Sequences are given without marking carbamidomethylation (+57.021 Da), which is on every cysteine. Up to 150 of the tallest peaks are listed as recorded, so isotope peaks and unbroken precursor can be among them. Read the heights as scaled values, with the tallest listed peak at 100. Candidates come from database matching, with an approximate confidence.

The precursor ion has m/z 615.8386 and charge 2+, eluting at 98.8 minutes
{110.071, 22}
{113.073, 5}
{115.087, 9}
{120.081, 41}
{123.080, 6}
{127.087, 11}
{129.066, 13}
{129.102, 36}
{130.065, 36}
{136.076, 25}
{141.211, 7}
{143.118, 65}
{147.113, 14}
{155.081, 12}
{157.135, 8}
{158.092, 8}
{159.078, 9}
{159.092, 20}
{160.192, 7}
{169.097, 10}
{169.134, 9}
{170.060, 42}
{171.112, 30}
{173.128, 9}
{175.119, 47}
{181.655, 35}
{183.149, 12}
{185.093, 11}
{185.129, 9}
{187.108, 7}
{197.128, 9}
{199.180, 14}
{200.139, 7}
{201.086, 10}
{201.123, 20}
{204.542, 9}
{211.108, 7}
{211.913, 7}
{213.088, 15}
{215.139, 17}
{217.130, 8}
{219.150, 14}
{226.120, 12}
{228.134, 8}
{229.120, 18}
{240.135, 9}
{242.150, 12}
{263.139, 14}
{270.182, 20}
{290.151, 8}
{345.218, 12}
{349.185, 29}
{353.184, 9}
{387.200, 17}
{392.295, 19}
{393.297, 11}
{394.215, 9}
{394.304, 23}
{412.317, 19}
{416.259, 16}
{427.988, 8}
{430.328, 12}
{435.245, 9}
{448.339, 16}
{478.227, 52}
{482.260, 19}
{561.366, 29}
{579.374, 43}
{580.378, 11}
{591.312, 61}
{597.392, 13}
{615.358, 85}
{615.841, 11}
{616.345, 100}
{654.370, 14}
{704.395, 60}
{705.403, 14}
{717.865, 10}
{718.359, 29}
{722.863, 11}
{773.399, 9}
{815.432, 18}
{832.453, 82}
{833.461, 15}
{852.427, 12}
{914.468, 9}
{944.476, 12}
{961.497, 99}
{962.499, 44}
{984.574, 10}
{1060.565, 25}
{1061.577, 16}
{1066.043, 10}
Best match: GLVEQLLESSR, probability 99%
Calculated mass: 1229.6616 Da
Explained intensity: 36%
Bond coverage: 8 of 10
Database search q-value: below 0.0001
Protein match: Uncharacterized protein Rv1486c (Rv1486c, P9WLX3)
Protein positions: 201-211
Taxon: Mycobacterium tuberculosis
Stretches of unproven order: G1-L2
Annotated peaks: 961.497 -> y8, 832.453 -> y7, 143.118 -> a2, 591.312 -> y5, 704.395 -> y6, 478.227 -> y4, 175.119 -> y1, 962.499 -> y8 13C, 171.112 -> b2, 349.185 -> y3, 1060.565 -> y9, 270.182 -> b3, 815.432 -> y7-NH3, 1061.577 -> y9 13C, 833.461 -> y7 13C, 705.403 -> y6 13C, 944.476 -> y8-NH3, 615.841 -> parent++, 158.092 -> y1-NH3

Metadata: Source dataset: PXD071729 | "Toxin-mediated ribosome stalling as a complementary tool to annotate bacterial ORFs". The sample was taken from Mycobacterium tuberculosis H37Rv. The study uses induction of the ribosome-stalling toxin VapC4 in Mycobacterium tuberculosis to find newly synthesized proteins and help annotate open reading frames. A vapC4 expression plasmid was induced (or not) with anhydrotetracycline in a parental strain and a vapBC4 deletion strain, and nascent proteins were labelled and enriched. Proteolysis was carried out with trypsin. Instrument of acquisition: Orbitrap Eclipse.